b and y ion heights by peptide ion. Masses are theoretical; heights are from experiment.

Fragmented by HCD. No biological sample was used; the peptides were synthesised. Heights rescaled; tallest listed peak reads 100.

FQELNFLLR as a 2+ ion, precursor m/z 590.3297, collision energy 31
picco 175.119: 19 y(1)
picco 276.134: 54 b(2)
picco 288.203: 12 y(2)
picco 401.287: 11 y(3)
picco 405.177: 21 b(3)
picco 516.795: 3 y(8)++
picco 518.261: 2 b(4)
picco 548.355: 13 y(4)
picco 662.398: 32 y(5)
picco 775.482: 39 y(6)
picco 904.525: 100 y(7)
picco 1032.584: 6 y(8)

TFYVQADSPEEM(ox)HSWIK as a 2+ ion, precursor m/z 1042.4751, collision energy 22
picco 249.123: 36 b(2)
picco 260.197: 30 y(2)
picco 412.187: 86 b(3)
picco 511.255: 45 b(4)
picco 639.314: 41 b(5)
picco 670.367: 18 y(5)
picco 710.351: 34 b(6)
picco 787.351: 39 y(13)++
picco 825.378: 39 b(7)
picco 836.885: 70 y(14)++
picco 912.410: 32 b(8)
picco 912.880: 23 b(15)++
picco 918.417: 91 y(15)++
picco 969.422: 27 b(16)++
picco 1172.541: 89 y(9)
picco 1259.573: 100 y(10)
picco 1374.599: 73 y(11)
picco 1445.637: 80 y(12)
picco 1573.695: 57 y(13)

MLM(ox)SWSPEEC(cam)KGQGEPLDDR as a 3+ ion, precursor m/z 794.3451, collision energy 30
picco 175.119: 15 y(1)
picco 245.132: 18 b(2)
picco 290.146: 27 y(2)
picco 392.167: 16 b(3)
picco 405.173: 4 y(3)
picco 479.199: 10 b(4)
picco 557.778: 3 y(10)++
picco 615.310: 36 y(5)
picco 637.793: 9 y(11)++
picco 665.279: 5 b(5)
picco 702.315: 8 y(12)++
picco 752.311: 7 b(6)
picco 801.374: 18 y(7)
picco 815.362: 96 y(14)++
picco 858.878: 100 y(15)++
picco 929.432: 7 y(8)
picco 951.918: 27 y(16)++
picco 986.454: 39 y(9)
picco 995.434: 60 y(17)++
picco 1068.952: 33 y(18)++
picco 1114.549: 9 y(10)
picco 1125.494: 4 y(19)++
picco 1629.717: 4 y(14)

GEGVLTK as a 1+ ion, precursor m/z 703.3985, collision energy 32
picco 147.113: 39 y(1)
picco 187.071: 16 b(2)
picco 244.093: 55 b(3)
picco 248.160: 83 y(2)
picco 343.161: 61 b(4)
picco 361.245: 100 y(3)
picco 456.245: 14 b(5)
picco 460.313: 10 y(4)
picco 517.334: 41 y(5)
picco 557.293: 12 b(6)
picco 646.377: 5 y(6)

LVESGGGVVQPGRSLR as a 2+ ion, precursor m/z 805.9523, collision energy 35
picco 175.119: 79 y(1)
picco 213.160: 81 b(2)
picco 288.203: 10 y(2)
picco 342.202: 20 b(3)
picco 375.235: 20 y(3)
picco 429.234: 5 b(4)
picco 456.772: 8 y(8)++
picco 486.256: 1 b(5)
picco 506.307: 5 y(9)++
picco 531.336: 2 y(4)
picco 534.817: 6 y(10)++
picco 543.277: 2 b(6)
picco 563.328: 9 y(11)++
picco 588.358: 2 y(5)
picco 591.839: 15 y(12)++
picco 600.299: 13 b(7)
picco 635.355: 100 y(13)++
picco 685.410: 28 y(6)
picco 699.367: 14 b(8)
picco 699.876: 44 y(14)++
picco 749.410: 22 y(15)++
picco 798.436: 7 b(9)
picco 813.469: 8 y(7)
picco 912.537: 9 y(8)
picco 926.494: 3 b(10)
picco 1011.606: 1 y(9)
picco 1068.627: 2 y(10)
picco 1125.649: 3 y(11)
picco 1182.670: 7 y(12)
picco 1236.670: 3 b(13)
picco 1269.702: 10 y(13)
picco 1323.702: 3 b(14)
picco 1398.745: 9 y(14)
picco 1436.786: 7 b(15)

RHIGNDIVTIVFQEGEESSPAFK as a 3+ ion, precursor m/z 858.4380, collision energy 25
picco 147.113: 10 y(1)
picco 294.167: 1 b(2)
picco 294.181: 10 y(2)
picco 347.175: 8 b(6)++
picco 365.218: 3 y(3)
picco 403.717: 13 b(7)++
picco 453.251: 14 b(8)++
picco 462.271: 52 y(4)
picco 464.273: 3 b(4)
picco 503.775: 61 b(9)++
picco 549.303: 26 y(5)
picco 560.317: 60 b(10)++
picco 578.316: 1 b(5)
picco 604.775: 10 y(11)++
picco 609.851: 100 b(11)++
picco 636.335: 25 y(6)
picco 678.309: 18 y(12)++
picco 683.385: 34 b(12)++
picco 693.343: 8 b(6)
picco 727.844: 6 y(13)++
picco 747.415: 43 b(13)++
picco 765.378: 26 y(7)
picco 806.427: 16 b(7)
picco 811.936: 75 b(14)++
picco 840.447: 19 b(15)++
picco 894.420: 19 y(8)
picco 904.968: 21 b(16)++
picco 905.495: 35 b(8)
picco 951.442: 96 y(9)
picco 969.489: 25 b(17)++
picco 1006.543: 16 b(9)
picco 1013.005: 17 b(18)++
picco 1056.521: 14 b(19)++
picco 1080.484: 68 y(10)
picco 1119.627: 39 b(10)
picco 1140.573: 6 y(21)++
picco 1208.543: 44 y(11)
picco 1214.101: 6 b(22)++
picco 1218.695: 48 b(11)
picco 1355.611: 73 y(12)
picco 1365.764: 16 b(12)
picco 1454.680: 27 y(13)
picco 1493.822: 4 b(13)
picco 1567.764: 5 y(14)
picco 1668.812: 4 y(15)

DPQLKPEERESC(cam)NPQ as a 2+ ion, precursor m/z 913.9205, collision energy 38
picco 147.076: 18 y(1)
picco 213.087: 16 b(2)
picco 244.129: 65 y(2)
picco 341.146: 62 b(3)
picco 358.172: 1 y(3)
picco 454.230: 15 b(4)
picco 687.309: 2 y(11)++
picco 735.338: 3 b(12)++
picco 856.407: 2 y(14)++
picco 890.378: 8 y(7)
picco 1019.421: 17 y(8)
picco 1148.464: 5 y(9)
picco 1245.516: 100 y(10)
picco 1373.611: 18 y(11)
picco 1469.669: 2 b(12)
picco 1486.695: 6 y(12)

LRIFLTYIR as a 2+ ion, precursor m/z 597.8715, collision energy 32
picco 175.119: 100 y(1)
picco 270.192: 22 b(2)
picco 541.329: 11 y(8)++
picco 552.314: 11 y(4)
picco 665.398: 22 y(5)
picco 744.477: 22 b(6)
picco 812.466: 56 y(6)
picco 907.540: 44 b(7)
picco 925.551: 67 y(7)
picco 1020.624: 33 b(8)

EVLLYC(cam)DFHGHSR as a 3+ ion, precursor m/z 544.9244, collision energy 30
picco 175.119: 3 y(1)
picco 229.118: 13 b(2)
picco 262.151: 5 y(2)
picco 297.149: 3 y(5)++
picco 342.202: 4 b(3)
picco 370.683: 6 y(6)++
picco 399.210: 4 y(3)
picco 428.196: 5 y(7)++
picco 456.231: 20 y(4)
picco 508.212: 42 y(8)++
picco 589.743: 100 y(9)++
picco 593.290: 14 y(5)
picco 646.285: 43 y(10)++
picco 702.828: 27 y(11)++
picco 740.359: 10 y(6)
picco 855.386: 12 y(7)
picco 1015.416: 11 y(8)
picco 1178.480: 6 y(9)

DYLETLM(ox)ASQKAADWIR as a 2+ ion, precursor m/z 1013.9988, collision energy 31
picco 175.119: 36 y(1)
picco 279.098: 91 b(2)
picco 288.203: 12 y(2)
picco 392.182: 52 b(3)
picco 474.282: 100 y(3)
picco 521.224: 18 b(4)
picco 589.309: 18 y(4)
picco 622.272: 30 b(5)
picco 646.824: 12 y(11)++
picco 660.346: 30 y(5)
picco 703.366: 15 y(12)++
picco 731.383: 55 y(6)
picco 735.356: 15 b(6)
picco 753.890: 33 y(13)++
picco 818.412: 21 y(14)++
picco 859.478: 36 y(7)
picco 874.954: 15 y(15)++
picco 882.391: 3 b(7)
picco 956.485: 9 y(16)++
picco 987.537: 27 y(8)
picco 1074.569: 67 y(9)
picco 1145.606: 70 y(10)
picco 1292.642: 27 y(11)
picco 1405.726: 12 y(12)
picco 1506.773: 9 y(13)

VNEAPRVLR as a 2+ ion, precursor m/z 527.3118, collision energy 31
picco 175.119: 94 y(1)
picco 214.119: 33 b(2)
picco 288.203: 5 y(2)
picco 320.716: 13 y(5)++
picco 343.161: 26 b(3)
picco 356.235: 100 y(6)++
picco 387.271: 8 y(3)
picco 420.756: 9 y(7)++
picco 477.778: 18 y(8)++
picco 640.425: 7 y(5)
picco 766.421: 6 b(7)
picco 879.505: 41 b(8)

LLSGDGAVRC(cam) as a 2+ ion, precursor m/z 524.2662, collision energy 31
picco 179.048: 1 y(1)
picco 227.175: 17 b(2)
picco 314.207: 2 b(3)
picco 335.150: 2 y(2)
picco 434.218: 4 y(3)
picco 467.724: 2 y(9)++
picco 505.255: 2 y(4)
picco 562.277: 19 y(5)
picco 677.304: 8 y(6)
picco 734.325: 16 y(7)
picco 821.357: 100 y(8)
picco 934.441: 8 y(9)

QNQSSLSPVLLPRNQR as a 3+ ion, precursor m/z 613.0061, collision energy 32
picco 175.119: 12 y(1)
picco 243.109: 17 b(2)
picco 303.178: 2 y(2)
picco 335.691: 3 y(5)++
picco 371.167: 6 b(3)
picco 392.233: 3 y(6)++
picco 417.220: 3 y(3)
picco 448.775: 3 y(7)++
picco 498.309: 1 y(8)++
picco 546.835: 53 y(9)++
picco 590.352: 79 y(10)++
picco 646.893: 55 y(11)++
picco 670.374: 4 y(5)
picco 690.410: 85 y(12)++
picco 733.926: 100 y(13)++
picco 797.955: 46 y(14)++
picco 842.400: 1 b(8)
picco 854.976: 12 y(15)++
picco 896.542: 1 y(7)